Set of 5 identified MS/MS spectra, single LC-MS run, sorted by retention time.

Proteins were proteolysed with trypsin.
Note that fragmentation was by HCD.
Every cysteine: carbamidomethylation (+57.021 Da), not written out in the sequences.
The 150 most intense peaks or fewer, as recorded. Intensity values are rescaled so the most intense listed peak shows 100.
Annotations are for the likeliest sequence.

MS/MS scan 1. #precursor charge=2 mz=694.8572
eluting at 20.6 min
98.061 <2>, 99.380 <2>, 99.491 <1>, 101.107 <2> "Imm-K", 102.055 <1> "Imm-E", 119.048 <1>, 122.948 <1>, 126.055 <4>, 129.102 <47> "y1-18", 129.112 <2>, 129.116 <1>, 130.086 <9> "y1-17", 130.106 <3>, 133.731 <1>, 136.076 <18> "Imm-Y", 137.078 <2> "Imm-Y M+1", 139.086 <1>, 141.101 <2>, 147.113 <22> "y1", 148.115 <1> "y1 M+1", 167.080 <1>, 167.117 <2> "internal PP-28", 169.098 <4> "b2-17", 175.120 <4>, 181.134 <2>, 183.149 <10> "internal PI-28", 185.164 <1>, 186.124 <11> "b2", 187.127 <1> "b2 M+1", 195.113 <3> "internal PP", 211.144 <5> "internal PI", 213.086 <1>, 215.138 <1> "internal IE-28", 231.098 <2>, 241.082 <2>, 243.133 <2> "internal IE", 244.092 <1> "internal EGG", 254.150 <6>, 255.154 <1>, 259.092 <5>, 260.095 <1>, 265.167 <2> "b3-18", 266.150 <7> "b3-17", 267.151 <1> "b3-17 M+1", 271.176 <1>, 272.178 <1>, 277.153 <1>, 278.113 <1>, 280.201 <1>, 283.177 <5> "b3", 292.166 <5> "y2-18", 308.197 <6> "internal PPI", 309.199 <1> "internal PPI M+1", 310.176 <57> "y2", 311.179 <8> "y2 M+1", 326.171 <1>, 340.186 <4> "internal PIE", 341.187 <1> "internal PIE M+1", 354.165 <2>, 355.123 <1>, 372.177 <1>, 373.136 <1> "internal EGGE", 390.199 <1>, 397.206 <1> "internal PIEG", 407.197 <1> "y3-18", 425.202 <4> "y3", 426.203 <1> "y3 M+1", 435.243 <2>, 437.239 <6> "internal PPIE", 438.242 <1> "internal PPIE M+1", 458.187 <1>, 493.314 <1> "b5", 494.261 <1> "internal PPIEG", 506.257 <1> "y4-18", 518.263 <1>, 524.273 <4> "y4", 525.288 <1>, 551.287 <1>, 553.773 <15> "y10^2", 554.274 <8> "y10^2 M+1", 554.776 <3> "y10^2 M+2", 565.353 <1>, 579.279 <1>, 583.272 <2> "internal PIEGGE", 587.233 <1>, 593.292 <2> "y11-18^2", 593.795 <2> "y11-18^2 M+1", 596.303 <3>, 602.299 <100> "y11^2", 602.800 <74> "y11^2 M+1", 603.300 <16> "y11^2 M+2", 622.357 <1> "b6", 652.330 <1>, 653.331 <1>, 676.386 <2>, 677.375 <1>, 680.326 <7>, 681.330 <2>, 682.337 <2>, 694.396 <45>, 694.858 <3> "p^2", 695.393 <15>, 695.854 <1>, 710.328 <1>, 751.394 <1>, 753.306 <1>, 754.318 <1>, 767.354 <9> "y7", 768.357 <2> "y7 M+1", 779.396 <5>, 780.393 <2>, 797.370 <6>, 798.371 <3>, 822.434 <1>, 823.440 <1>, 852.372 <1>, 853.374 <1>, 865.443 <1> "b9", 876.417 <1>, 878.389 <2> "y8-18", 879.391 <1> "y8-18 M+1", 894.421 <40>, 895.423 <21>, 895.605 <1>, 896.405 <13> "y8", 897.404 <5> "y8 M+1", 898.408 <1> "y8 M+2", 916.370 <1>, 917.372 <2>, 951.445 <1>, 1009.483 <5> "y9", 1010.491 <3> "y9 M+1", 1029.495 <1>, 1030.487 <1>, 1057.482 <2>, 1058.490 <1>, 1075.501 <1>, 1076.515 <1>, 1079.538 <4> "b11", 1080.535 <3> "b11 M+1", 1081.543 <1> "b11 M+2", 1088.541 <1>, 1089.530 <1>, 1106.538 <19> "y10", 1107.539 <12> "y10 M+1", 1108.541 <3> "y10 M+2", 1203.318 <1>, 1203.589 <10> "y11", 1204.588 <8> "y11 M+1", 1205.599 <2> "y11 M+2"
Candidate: GKPPIEGGEVDYK
ID confidence: 0.99
PTMs: none
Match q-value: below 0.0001
Residues the ladder does not order: G1-K2, G7-E9
Probable co-eluting peptide: EEIVYSM(+15.99)ENEK, 2+, precursor 693.81. Ions: 259.09 = b2 | 372.18 = b3 | 390.20 = y3 | 753.31 = y6 | 916.37 = y7

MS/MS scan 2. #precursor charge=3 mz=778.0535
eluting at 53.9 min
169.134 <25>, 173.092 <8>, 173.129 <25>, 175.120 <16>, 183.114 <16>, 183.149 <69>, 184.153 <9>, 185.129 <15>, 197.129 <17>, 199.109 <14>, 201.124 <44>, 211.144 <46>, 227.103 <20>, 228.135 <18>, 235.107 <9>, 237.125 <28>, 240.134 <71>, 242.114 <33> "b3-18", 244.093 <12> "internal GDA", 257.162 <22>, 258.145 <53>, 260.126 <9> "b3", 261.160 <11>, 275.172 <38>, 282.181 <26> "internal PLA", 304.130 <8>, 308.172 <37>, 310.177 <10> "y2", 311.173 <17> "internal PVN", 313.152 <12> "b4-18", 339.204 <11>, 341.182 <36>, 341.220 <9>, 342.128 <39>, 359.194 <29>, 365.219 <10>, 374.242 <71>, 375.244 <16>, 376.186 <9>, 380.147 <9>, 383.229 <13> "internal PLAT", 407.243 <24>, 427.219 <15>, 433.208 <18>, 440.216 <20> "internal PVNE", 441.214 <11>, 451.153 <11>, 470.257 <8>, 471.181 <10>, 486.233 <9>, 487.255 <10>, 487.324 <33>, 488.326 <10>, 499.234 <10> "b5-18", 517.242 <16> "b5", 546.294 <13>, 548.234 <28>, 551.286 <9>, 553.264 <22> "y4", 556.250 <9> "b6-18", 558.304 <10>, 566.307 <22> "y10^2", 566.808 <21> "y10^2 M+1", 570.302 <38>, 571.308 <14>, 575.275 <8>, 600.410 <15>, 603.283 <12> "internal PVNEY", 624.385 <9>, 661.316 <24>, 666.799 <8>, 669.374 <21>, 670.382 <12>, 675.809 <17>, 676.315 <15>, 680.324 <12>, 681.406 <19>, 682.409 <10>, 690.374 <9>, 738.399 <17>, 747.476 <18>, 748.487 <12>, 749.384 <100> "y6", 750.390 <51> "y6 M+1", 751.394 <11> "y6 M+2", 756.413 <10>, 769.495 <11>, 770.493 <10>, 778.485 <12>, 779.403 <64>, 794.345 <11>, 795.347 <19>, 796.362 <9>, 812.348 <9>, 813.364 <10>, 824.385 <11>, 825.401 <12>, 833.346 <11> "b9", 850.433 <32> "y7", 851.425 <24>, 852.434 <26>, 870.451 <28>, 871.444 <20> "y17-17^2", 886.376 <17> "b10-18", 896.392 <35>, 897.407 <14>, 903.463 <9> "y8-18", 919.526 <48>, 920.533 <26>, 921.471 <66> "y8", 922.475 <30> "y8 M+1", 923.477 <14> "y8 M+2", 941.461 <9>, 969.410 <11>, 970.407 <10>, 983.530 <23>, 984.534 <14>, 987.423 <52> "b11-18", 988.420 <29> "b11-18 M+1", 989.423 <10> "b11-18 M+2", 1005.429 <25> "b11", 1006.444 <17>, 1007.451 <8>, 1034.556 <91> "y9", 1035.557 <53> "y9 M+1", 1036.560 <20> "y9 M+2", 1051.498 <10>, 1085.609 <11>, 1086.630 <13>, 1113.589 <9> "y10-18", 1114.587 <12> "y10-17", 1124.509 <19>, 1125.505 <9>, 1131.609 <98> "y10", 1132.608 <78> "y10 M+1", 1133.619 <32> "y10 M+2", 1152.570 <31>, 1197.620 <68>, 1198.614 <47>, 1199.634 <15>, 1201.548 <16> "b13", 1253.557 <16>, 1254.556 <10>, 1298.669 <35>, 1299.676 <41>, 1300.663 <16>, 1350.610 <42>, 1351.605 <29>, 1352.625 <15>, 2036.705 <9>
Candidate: TGTAWGSGDATPVPLATPVNEYK
ID confidence: 0.90
PTMs: none
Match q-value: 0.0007
Residues the ladder does not order: T1-T3, A4-W5, G6-D9, A10-T11, P12-V13, P18-V19, N20-E21, Y22-K23
Probable co-eluting peptide: GTVTYDGDFLIVQK, 2+, precursor 778.41. Ions: 258.15 = b3 | 275.17 = y2 | 359.19 = b4 | 374.24 = y3 | 487.32 = y4 | 600.41 = y5 | 747.48 = y6 | 919.53 = y8 | 1197.62 = y10 | 1298.67 = y11

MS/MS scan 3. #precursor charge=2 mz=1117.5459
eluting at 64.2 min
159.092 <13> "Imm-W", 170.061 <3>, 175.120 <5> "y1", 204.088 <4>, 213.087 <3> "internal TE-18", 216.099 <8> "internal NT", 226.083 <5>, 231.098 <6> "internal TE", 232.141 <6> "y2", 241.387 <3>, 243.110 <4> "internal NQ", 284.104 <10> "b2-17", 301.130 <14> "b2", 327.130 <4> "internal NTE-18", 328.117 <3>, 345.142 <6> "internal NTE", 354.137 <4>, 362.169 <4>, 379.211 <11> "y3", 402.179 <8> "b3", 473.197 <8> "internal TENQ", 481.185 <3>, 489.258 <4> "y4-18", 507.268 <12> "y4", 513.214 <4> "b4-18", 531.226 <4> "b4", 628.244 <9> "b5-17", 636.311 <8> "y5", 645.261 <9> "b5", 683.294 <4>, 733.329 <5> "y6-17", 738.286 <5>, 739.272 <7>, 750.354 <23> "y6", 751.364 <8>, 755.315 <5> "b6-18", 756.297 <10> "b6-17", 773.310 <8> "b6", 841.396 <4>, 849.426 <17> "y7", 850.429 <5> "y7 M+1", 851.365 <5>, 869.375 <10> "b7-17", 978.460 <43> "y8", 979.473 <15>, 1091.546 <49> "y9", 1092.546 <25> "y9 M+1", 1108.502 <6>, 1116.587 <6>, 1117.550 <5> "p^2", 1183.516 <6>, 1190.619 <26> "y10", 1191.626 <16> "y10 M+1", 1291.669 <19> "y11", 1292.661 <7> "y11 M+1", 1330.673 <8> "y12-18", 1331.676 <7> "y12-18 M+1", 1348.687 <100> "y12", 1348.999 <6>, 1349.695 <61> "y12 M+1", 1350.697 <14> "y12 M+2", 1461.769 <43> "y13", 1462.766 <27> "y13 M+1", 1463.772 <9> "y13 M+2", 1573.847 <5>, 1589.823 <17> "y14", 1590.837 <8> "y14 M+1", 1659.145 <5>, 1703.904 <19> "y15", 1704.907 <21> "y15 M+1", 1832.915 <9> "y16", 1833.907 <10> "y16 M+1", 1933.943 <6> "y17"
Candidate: WNTENQLGTVIEVNEQFGR
ID confidence: 0.99
PTMs: none
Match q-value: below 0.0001
Residues the ladder does not order: W1-N2

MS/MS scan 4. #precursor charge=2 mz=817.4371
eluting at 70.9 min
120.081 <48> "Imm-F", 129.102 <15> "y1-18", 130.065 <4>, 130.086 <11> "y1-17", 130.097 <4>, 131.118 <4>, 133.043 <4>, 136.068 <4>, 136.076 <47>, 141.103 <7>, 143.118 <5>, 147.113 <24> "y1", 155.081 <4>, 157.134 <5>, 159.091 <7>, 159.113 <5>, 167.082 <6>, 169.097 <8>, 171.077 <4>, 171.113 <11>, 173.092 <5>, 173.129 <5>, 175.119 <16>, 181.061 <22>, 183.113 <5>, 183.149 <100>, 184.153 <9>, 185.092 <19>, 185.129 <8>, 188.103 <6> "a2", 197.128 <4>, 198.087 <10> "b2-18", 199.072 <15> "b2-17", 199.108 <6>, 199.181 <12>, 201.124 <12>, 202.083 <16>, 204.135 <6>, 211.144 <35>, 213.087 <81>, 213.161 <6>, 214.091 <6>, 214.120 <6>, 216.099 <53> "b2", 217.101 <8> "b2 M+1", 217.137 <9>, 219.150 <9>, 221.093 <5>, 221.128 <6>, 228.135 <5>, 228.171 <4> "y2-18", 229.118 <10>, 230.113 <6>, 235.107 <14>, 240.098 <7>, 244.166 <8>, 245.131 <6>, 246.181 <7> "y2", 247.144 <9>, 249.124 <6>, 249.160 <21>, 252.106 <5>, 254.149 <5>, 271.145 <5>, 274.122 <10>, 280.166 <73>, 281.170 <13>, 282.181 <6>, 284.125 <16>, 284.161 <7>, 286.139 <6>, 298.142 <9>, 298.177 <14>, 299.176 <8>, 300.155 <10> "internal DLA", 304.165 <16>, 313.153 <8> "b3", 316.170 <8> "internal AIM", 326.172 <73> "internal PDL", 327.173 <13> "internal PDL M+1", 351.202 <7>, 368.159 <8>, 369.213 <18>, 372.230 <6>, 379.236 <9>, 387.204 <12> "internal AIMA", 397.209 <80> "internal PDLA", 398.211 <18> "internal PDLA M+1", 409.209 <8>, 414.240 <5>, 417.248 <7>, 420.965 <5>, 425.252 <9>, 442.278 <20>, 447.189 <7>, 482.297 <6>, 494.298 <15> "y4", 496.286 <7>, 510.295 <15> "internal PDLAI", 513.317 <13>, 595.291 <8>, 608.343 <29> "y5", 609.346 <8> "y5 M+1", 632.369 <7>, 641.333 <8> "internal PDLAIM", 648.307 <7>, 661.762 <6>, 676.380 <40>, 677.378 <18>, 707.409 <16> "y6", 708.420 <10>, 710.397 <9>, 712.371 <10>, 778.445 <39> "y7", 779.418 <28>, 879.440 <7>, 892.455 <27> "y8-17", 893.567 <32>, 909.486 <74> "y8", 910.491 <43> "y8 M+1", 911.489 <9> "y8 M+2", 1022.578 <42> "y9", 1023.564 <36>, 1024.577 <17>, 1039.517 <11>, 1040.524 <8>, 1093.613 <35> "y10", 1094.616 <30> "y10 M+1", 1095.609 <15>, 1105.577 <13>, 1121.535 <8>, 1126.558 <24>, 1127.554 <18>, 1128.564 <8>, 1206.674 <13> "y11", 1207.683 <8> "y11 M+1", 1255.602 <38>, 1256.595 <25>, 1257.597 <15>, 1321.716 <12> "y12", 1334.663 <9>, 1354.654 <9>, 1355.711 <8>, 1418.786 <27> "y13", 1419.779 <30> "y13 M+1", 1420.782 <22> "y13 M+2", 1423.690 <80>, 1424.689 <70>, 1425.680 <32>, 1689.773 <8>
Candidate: SQPDLAIMAVNTFVK
ID confidence: 0.99
PTMs: none
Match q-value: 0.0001
Residues the ladder does not order: S1-Q2, T12-F13

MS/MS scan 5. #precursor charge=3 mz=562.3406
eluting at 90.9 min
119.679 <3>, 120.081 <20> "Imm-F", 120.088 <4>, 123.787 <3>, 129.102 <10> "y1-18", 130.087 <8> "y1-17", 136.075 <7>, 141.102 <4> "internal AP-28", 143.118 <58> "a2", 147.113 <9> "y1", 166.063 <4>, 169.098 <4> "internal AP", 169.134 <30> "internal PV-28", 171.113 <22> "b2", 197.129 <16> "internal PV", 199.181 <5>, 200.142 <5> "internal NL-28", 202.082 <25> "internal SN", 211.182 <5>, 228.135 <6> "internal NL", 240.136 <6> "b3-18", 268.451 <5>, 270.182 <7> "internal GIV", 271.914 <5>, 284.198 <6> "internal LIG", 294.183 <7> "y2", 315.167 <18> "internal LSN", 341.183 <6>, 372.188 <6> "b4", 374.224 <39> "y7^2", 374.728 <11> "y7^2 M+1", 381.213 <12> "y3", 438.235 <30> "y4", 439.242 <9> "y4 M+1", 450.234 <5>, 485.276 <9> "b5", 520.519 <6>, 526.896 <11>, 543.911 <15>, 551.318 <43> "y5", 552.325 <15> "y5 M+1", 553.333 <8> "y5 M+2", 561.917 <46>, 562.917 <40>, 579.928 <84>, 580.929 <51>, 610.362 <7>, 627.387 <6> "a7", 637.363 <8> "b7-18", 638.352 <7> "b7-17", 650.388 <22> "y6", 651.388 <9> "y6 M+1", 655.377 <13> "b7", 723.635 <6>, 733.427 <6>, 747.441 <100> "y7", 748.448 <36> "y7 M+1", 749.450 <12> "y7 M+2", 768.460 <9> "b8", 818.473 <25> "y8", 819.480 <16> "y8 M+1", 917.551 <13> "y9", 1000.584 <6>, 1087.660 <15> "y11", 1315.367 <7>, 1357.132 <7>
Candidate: GLSNLIGIVAPVIGSFK
ID confidence: 0.99
PTMs: none
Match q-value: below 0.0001
Residues the ladder does not order: G1-L2, S3-N4